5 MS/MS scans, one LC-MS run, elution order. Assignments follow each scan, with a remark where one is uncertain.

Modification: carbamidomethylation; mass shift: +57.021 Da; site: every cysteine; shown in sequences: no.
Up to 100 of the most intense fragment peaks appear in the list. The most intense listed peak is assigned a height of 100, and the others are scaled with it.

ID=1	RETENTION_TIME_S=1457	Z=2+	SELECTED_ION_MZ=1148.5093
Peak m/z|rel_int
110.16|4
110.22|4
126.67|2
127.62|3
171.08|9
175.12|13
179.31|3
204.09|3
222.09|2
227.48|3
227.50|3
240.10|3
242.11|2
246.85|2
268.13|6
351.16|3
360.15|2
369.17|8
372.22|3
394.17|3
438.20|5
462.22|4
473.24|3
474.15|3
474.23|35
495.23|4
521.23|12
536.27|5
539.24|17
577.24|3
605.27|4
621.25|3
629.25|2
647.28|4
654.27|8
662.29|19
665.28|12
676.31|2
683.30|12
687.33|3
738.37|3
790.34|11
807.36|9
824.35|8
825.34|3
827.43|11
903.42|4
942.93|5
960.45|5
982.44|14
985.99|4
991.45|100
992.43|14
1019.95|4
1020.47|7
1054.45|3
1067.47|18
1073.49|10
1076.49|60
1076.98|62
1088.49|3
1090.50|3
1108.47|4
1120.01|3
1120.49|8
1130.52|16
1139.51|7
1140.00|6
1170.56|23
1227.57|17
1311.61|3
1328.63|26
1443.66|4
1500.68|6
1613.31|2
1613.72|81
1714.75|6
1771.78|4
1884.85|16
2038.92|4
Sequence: GSP(ox)GPP(ox)GTP(ox)GDTGPP(ox)GLQGMP(ox)GER [0.75]
Ion assignments: 991.45 y20 2+; 1613.72 y16; 1076.49 y22 2+; 474.23 y4; 1328.63 y13; 1170.56 y11; 662.29 y6; 1067.47 y22-H2O 2+; 1227.57 y12; 539.24 int. P(ox)GPP(ox)GT; 1884.85 y19; 982.44 y20-H2O 2+; 175.12 y1; 665.28 b8-H2O; 683.30 b8; 790.34 y7; 1073.49 y10; 171.08 int. P(ox)G; 807.36 y16 2+; 1139.51 parent-H2O 2+; 1140.00 parent-NH3 2+; 1714.75 y17; 268.13 int. P(ox)GP; 1500.68 y15; 438.20 int. P(ox)GPP(ox)G; 942.93 y19 2+; 960.45 y9; 1019.95 y21 2+; 1771.78 y18; 1443.66 y14; 1108.47 b13-H2O; 2038.92 y21; 605.27 y5; 903.42 y8; 240.10 b3-H2O; 1120.01 y23 2+; 1311.61 y13-NH3; 394.17 b5-H2O

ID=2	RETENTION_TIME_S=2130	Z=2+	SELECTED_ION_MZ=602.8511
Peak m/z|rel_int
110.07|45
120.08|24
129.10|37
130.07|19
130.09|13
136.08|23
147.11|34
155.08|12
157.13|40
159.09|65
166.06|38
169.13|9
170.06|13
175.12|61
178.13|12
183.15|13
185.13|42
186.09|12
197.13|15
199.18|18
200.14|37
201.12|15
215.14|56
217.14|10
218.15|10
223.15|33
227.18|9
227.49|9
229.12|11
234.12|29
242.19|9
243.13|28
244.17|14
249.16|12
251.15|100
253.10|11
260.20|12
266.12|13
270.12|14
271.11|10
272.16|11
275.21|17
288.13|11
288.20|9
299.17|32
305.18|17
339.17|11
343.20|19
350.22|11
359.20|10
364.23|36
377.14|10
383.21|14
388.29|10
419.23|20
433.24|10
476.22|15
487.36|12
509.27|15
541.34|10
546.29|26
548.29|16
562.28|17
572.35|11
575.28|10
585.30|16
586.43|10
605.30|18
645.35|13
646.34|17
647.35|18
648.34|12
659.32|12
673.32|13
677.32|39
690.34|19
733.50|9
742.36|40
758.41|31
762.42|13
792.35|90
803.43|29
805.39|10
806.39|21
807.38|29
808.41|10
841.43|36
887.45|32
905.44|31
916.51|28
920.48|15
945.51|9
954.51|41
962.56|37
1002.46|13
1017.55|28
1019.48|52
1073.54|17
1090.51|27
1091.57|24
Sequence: LENDFVVLKK [0.90]
Error: +1.1 ppm
Intensity explained: 13%
Ion assignments: 215.14 a2; 129.10 y1-H2O; 962.56 y8; 147.11 y1; 243.13 b2; 120.08 imm. F; 275.21 y2; 130.09 y1-NH3; 487.36 y4; 388.29 y3; 586.43 y5; 733.50 y6

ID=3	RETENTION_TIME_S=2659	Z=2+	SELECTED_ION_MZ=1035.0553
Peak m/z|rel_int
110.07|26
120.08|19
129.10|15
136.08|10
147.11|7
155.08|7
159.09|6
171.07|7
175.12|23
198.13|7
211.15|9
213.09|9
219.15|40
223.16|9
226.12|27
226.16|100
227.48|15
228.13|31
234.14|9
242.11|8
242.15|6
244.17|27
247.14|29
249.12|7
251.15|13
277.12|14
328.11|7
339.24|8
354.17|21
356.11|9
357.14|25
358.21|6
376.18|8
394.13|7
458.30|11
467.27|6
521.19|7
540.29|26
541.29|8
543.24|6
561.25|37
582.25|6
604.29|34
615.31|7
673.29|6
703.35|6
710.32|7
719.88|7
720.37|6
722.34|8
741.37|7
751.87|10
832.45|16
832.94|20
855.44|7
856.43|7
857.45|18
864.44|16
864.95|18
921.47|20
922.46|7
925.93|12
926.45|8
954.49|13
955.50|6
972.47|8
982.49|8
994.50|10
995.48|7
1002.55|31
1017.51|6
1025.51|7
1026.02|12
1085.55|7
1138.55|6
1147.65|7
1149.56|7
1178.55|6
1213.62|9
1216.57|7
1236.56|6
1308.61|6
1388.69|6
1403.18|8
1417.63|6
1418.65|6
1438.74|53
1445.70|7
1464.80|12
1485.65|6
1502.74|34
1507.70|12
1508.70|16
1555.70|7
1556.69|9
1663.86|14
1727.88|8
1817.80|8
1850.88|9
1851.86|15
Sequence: LNLPKPQQIDFAVPANM(ox)R isolated at M+1 [0.60] / LNLPKPQQIDFAVP(ox)ANMR isolated at M+1 [0.30]
Ion assignments (best match): 1438.74 y13-CH4SO; 1502.74 y13; 604.29 y5; 1002.55 parent-CH4SO 2+; 228.13 b2; 540.29 y5-CH4SO; 175.12 y1; 921.47 y8; 120.08 imm. F; 832.45 y15-CH4SO 2+; 864.44 y15 2+; 1464.80 b13; 751.87 y13 2+; 1727.88 y15; 1149.56 y10; 855.44 y15-H2O 2+; 1147.65 b10; 1388.69 y12-NH3; 703.35 y6

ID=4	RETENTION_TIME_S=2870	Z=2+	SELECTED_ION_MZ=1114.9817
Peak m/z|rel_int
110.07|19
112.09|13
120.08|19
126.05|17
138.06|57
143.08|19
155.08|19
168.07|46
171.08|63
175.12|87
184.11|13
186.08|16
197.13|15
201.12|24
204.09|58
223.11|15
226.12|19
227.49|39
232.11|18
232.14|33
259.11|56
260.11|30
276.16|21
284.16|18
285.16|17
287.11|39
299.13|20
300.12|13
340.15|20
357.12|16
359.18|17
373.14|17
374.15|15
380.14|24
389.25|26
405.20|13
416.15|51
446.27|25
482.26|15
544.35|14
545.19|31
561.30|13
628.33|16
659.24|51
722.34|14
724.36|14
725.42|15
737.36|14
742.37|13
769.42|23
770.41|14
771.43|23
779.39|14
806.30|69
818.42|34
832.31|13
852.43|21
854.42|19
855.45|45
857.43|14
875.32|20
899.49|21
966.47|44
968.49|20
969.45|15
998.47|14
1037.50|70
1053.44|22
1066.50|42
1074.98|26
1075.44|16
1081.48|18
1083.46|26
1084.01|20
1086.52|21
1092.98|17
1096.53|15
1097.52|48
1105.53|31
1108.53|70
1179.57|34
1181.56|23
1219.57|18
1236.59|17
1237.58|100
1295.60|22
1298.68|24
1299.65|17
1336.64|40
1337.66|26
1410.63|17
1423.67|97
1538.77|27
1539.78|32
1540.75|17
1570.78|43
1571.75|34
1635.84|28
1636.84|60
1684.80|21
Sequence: (+26)-EMEENFSVEAANYQDTIGR [0.90]
Error: -9.1 ppm
Intensity explained: 36%
Ion assignments: 1237.58 y11; 1423.67 y13; 175.12 y1; 1037.50 y9; 1108.53 y10; 806.30 b6; 259.11 a2; 659.24 b5; 416.15 b3; 966.47 y8; 1336.64 y12; 287.11 b2; 232.14 y2; 545.19 b4; 446.27 y4; 852.43 y7; 1684.80 y15; 875.32 b7-H2O; 120.08 imm. F; 1219.57 y11-H2O; 373.14 int. EEN; 112.09 imm. R-NH3; 561.30 y5

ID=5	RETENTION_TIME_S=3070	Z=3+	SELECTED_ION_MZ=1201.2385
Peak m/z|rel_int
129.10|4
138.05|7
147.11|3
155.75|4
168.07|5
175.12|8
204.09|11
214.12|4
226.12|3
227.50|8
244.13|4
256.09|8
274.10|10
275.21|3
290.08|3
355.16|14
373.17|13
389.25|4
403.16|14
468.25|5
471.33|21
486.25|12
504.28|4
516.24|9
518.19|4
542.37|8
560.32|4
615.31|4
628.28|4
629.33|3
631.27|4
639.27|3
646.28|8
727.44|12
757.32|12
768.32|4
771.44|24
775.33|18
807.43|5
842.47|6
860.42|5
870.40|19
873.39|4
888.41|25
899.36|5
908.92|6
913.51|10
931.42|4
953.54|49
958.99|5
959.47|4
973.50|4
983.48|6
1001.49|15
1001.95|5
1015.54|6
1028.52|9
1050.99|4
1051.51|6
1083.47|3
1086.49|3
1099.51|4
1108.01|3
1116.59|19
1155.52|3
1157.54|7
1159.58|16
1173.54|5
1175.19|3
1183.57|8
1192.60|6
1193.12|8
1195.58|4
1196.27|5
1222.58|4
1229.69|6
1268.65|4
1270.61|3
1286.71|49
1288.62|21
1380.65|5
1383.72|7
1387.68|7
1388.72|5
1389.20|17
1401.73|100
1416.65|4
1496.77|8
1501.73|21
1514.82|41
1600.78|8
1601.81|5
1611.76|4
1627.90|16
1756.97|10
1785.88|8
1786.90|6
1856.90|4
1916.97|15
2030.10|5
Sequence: KN(deam)HEEEMKEFSNQLAGQVNVEMDAAPAVDLTR [0.85]
Error: +3.1 ppm
Intensity explained: 22%
Ion assignments: 771.44 y7; 1501.73 y14; 1288.62 y12; 1159.58 y11; 355.16 int. DAAP; 913.51 y9; 1028.52 y10; 1785.88 y17; 1600.78 y15; 175.12 y1; 1157.54 b20 2+; 1387.68 y13; 842.47 y8; 908.92 b15 2+; 899.36 b7; 768.32 b6; 244.13 b2; 504.28 y4; 1050.99 b18 2+; 1195.58 parent-NH3 3+; 389.25 y3; 873.39 b14 2+; 1856.90 y18; 1099.51 b19-NH3 2+; 1108.01 b19 2+; 226.12 b2-H2O; 1270.61 y12-H2O; 639.27 b5

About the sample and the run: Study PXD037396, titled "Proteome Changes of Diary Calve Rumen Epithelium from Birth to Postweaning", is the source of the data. This sample is of Bos taurus origin. Sample conditions: strain: Holstein; material: rumen epithelium. Protein cleavage by trypsin. The instrument was Q Exactive HF, and the fragmentation method was HCD.